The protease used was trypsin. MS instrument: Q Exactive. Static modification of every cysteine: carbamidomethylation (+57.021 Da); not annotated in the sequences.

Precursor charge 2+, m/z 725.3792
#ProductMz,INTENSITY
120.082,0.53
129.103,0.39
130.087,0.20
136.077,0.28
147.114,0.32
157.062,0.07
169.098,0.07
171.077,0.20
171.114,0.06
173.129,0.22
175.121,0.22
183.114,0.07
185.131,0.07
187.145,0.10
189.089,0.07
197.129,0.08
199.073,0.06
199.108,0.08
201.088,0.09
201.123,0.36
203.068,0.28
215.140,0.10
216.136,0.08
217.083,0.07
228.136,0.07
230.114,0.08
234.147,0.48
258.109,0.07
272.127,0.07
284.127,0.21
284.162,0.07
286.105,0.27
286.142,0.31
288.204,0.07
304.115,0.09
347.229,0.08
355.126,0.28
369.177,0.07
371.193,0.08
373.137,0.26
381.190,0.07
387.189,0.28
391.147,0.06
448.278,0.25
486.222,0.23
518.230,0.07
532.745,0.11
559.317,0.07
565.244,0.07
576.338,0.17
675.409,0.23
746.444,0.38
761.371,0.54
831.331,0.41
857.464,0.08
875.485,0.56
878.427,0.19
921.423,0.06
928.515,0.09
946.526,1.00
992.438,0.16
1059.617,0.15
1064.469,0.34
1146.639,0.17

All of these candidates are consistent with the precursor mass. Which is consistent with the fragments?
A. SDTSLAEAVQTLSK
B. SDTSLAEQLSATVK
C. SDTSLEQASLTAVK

SDTSLAEAVQTLSK, candidate A.

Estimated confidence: 0.99
Ion assignments: 129.103 -> y1-18, 130.087 -> y1-17, 147.114 -> y1, 171.077 -> internal-TS-18, 171.114 -> internal-AV, 173.129 -> internal-SL-28, 183.114 -> internal-SL-18, 185.131 -> internal-LA, 187.145 -> internal-TL-28, 189.089 -> internal-TS, 197.129 -> internal-TL-18, 199.073 -> internal-DT-18, 201.088 -> internal-AE, 201.123 -> internal-SL, 203.068 -> b2, 215.140 -> internal-TL, 216.136 -> y2-18, 217.083 -> internal-DT, 228.136 -> internal-VQ, 230.114 -> internal-QT, 234.147 -> y2, 272.127 -> internal-AEA, 286.105 -> b3-18, 304.115 -> b3, 347.229 -> y3, 371.193 -> internal-AEAV, 373.137 -> b4-18, 391.147 -> b4, 448.278 -> y4, 486.222 -> b5-18, 559.317 -> y5-17, 576.338 -> y5, 675.409 -> y6, 746.444 -> y7, 857.464 -> y8-18, 875.485 -> y8, 928.515 -> y9-18, 946.526 -> y9, 1059.617 -> y10, 1146.639 -> y11